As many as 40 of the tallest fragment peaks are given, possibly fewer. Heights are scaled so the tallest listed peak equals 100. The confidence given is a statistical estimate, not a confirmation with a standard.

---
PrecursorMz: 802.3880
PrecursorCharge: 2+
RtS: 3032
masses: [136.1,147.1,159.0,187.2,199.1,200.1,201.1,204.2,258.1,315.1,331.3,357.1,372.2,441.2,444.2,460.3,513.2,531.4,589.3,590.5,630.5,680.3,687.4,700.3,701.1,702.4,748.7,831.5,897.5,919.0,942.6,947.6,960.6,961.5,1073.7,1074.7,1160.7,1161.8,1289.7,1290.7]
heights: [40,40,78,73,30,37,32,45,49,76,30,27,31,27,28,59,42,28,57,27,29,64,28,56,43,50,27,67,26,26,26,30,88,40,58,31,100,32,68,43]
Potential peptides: {"DAQESLEELEELAK": "near certain, 99%"}
Mods: none | Elemental formula: C67H110N16O29 | Theoretical neutral mass: 1602.7625 Da | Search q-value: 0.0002 | Source protein: GTPase HflX (hflX, B8I4L2) | Position in protein: 202-215 | Residues the ladder does not order: D1-A2, L12-A13
What each peak is: 147.1 y1; 159.0 a2; 187.2 b2; 200.1 y2-H2O; 315.1 b3; 331.3 y3; 444.2 b4; 460.3 y4; 513.2 b5-H2O; 531.4 b5; 589.3 y5; 702.4 y6; 831.5 y7; 942.6 y8-H2O; 960.6 y8; 961.5 y8 13C; 1073.7 y9; 1074.7 y9 13C; 1160.7 y10; 1161.8 y10 13C; 1289.7 y11; 1290.7 y11 13C

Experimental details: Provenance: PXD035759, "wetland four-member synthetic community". The sample: organism: Ruminiclostridium cellulolyticum + Desulfovibrio vulgaris + Methanospirillum hungatei + Methanosaeta concilii; strain: H10 + Hildenborough + JF-1 + GP6; material: cells (quad-culture cell pellet); medium: modified VM medium with 10 g/L cellulose. Cleaved with trypsin. MS instrument: LTQ Orbitrap Elite | fragmentation: HCD. Low-resolution MS/MS; allow 0.5 m/z on fragment masses.